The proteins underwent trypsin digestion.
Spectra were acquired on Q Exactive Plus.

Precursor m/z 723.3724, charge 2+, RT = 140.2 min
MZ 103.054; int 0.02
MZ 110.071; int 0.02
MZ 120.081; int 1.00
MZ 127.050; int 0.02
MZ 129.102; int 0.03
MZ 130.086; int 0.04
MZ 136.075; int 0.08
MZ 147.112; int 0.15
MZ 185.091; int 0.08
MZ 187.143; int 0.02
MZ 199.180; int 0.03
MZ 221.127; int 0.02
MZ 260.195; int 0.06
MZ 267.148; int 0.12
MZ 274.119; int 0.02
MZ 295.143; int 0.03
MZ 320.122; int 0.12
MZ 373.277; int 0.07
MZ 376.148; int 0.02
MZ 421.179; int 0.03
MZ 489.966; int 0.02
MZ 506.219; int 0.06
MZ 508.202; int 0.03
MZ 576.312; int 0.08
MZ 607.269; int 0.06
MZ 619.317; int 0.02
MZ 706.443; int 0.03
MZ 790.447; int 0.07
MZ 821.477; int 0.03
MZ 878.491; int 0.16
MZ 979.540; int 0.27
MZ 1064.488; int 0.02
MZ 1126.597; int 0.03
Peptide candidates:
* GDFFTGDAYVILK (0.99)
Precursor mass error: +4.4 ppm; Intensity explained: 77%; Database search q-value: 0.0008; Source protein: Gelsolin (GSN, Q3SX14); Protein positions: 36-48; Observed mass: 1444.730 Da
Marked peaks:
120.081,imm. F
129.102,y1-H2O
130.086,y1-NH3
136.075,imm. Y
147.112,y1
260.195,y2
267.148,internal FF-CO
295.143,internal FF
320.122,b3
373.277,y3
706.443,y6
821.477,y7
878.491,y8
979.540,y9
1126.597,y10